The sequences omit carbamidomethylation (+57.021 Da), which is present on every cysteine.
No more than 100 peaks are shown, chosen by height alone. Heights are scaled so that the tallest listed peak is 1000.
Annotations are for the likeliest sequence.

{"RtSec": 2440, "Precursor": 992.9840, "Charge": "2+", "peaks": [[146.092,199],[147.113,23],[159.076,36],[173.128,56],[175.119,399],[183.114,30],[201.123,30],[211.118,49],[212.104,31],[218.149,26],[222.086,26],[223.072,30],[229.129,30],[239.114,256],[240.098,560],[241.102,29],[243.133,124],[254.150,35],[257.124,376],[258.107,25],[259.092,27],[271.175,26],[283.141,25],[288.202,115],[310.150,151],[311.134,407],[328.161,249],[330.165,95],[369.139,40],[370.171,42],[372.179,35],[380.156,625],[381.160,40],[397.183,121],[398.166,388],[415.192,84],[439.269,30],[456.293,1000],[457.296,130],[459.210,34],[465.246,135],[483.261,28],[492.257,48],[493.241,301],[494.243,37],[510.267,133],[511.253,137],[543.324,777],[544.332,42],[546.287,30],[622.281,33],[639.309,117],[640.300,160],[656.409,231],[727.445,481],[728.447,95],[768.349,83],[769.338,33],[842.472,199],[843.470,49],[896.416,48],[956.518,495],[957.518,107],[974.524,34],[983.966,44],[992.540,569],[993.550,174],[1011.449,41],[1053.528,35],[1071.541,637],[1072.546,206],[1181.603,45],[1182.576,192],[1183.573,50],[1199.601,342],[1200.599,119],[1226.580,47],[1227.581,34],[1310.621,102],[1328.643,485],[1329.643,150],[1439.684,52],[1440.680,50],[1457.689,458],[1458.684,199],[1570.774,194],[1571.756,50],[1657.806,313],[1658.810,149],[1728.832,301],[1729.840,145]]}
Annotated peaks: y1 at 175.119, y2 at 288.202, y4 at 456.293, y5 at 543.324, y6 at 656.409, y7 at 727.445, y8 at 842.472, y9 at 956.518, y10 at 1071.541, y11 at 1199.601, y12 at 1328.643, y13 at 1457.689, y14 at 1570.774, y15 at 1657.806, y16 at 1728.832, b2 at 257.124, b3 at 328.161, b4 at 415.192, y2-NH3 at 271.175, y4-NH3 at 439.269, y10-H2O at 1053.528, y11-NH3 at 1182.576, y12-H2O at 1310.621, y13-H2O at 1439.684, b2-H2O at 239.114, b2-NH3 at 240.098, b3-H2O at 310.150, b3-NH3 at 311.134, b4-H2O at 397.183, b4-NH3 at 398.166, b5-H2O at 510.267, b5-NH3 at 511.253, b6-H2O at 639.309, b7-H2O at 768.349, b7-NH3 at 769.338, b8-H2O at 896.416, a2 at 229.129, int. AS at 159.076, int. SL-CO at 173.128, int. SL-H2O at 183.114, int. SL at 201.123, int. LE at 243.133, int. EQ at 258.107, int. EE at 259.092, int. SLE at 330.165, int. LEE at 372.179, int. SLEE at 459.210, b2-NH3 M+1 at 241.102, y4 M+1 at 457.296, y5 M+1 at 544.332, y7 M+1 at 728.447, y8 M+1 at 843.470, y9 M+1 at 957.518, y10 M+1 at 1072.546, y11-NH3 M+1 at 1183.573, y11 M+1 at 1200.599, y12 M+1 at 1329.643, y13-H2O M+1 at 1440.680, y13 M+1 at 1458.684, y15 M+1 at 1658.810, y16 M+1 at 1729.840
Best candidate: QQASLEEQN[+0.9840]NDALSPAIR
P(correct): 98%
Mods: deamidation on N9 | Mass error: +1.9 ppm | Backbone bonds with an ion: 15 of 17 | Protein: Dihydrolipoyllysine-residue succinyltransferase component of 2-oxoglutarate dehydrogenase complex (sucB, P0AFG7) | Location: 102-119 | Species: Escherichia coli | Measured neutral mass: 1983.953 Da | Residues whose order the peaks leave open: P15-A16

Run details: Sample from Escherichia coli. The sample: run type: fraction series; material: cells; pool: peptides of all growth temperatures (37°C and 42°C); extract: high pH reversed-phase peptide fraction. Digestion: trypsin. The mass spectrometer was Q Exactive.